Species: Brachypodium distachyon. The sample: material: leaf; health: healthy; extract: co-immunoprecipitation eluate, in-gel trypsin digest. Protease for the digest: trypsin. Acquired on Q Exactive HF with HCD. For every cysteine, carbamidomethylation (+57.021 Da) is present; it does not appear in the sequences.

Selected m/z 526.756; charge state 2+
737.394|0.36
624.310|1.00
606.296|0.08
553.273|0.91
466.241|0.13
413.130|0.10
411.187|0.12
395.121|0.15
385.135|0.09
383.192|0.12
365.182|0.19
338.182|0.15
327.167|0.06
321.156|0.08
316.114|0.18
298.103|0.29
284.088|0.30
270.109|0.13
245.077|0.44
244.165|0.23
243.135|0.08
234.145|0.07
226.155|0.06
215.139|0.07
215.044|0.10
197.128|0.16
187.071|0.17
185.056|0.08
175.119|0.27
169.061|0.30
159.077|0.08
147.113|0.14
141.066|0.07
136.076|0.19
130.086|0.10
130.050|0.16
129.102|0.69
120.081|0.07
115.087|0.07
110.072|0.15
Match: EGELASQYR
ID confidence: 0.99
PTMs: none | Elemental formula: C44H69N13O17 | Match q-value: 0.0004 | Precursor neutral mass: 1051.497 Da | Residues the ladder does not order: E1-G2
What each peak is:
136.076 imm(Y)
159.077 a2
169.061 b2-H2O
175.119 y1
187.071 b2
215.139 int(EL-CO)
243.135 int(EL)
298.103 b3-H2O
316.114 b3
321.156 y2-NH3
338.182 y2
411.187 b4-H2O
466.241 y3
553.273 y4
606.296 y5-H2O
624.310 y5
737.394 y6